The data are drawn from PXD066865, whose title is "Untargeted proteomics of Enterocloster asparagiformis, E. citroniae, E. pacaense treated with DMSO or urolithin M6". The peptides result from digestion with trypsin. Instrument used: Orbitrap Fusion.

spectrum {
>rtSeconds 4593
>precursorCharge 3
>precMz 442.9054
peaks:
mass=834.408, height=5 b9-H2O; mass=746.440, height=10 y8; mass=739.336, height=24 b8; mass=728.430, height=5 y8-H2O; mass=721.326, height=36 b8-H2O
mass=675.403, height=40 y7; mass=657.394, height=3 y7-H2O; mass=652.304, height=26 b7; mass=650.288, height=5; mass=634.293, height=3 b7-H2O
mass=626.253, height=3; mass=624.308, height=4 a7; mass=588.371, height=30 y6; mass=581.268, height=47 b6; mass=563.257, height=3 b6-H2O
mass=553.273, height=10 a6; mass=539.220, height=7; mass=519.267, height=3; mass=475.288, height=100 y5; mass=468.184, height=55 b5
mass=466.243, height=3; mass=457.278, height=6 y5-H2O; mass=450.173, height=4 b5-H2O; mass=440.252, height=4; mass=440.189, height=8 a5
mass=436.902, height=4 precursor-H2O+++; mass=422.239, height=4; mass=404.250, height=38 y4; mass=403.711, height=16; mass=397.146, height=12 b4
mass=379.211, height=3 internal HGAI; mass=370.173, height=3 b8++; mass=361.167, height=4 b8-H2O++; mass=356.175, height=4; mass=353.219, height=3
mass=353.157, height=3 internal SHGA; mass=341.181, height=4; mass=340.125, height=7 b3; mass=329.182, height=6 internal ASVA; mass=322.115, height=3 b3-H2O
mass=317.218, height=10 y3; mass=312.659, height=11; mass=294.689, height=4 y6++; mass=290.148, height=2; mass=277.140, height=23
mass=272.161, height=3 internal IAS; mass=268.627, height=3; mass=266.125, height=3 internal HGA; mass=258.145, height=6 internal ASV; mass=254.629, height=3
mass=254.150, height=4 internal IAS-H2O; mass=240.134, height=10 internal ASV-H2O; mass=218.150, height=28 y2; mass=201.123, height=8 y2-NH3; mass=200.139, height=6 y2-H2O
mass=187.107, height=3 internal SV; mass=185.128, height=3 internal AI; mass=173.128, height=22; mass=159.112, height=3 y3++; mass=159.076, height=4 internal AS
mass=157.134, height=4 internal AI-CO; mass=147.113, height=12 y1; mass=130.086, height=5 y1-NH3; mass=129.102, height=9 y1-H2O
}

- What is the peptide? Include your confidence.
  DSHGAIASLASVAK
Estimated probability: 0.99

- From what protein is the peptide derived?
  Formate acetyltransferase (pflB, A0AA41K558, Enterocloster citroniae), residues 628 to 641 (not unique: other genes encoding it, 2).

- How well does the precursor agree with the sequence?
  Theoretical m/z = 442.9053, thus error = +0.3 ppm.